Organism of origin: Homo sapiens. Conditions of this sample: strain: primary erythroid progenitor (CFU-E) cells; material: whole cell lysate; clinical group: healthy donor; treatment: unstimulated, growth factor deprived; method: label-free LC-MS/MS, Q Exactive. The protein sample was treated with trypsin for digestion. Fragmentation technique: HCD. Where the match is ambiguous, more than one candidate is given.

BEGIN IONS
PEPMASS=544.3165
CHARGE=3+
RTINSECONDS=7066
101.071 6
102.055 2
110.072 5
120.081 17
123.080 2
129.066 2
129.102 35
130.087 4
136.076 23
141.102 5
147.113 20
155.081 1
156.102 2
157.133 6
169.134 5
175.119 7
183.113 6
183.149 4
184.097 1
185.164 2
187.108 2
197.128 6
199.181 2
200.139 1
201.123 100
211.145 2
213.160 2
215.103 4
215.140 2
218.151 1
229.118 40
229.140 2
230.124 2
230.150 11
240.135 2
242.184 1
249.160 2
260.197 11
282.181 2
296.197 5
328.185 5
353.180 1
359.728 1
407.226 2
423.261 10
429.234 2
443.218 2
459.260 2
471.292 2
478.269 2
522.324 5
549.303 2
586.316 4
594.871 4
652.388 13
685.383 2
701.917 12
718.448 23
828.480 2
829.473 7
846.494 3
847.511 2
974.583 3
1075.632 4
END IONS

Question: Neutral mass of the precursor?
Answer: 1629.928 Da, calculated as (m/z − 1.00728) × 3.

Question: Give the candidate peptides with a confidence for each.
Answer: DLVDITKQPVVYLK
P(correct): 0.90

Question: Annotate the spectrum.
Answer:
101.071 → immonium Q
129.102 → y1-H2O
130.087 → y1-NH3
136.076 → immonium Y
147.113 → y1
169.134 → PV-CO internal
185.164 → LV-CO internal
187.108 → VD-CO internal
197.128 → PV internal
201.123 → a2
213.160 → LV internal
215.103 → VD internal
215.140 → IT internal
229.118 → b2
230.124 → b2 isotope
230.150 → TK internal
242.184 → y2-H2O
260.197 → y2
296.197 → PVV internal
328.185 → b3
359.728 → y6²⁺
423.261 → y3
429.234 → VDIT internal
443.218 → b4
459.260 → PVVY internal
471.292 → ITKQ internal
522.324 → y4
594.871 → y10²⁺
652.388 → y11²⁺
701.917 → y12²⁺
718.448 → y6
829.473 → y7-NH3
846.494 → y7
1075.632 → y9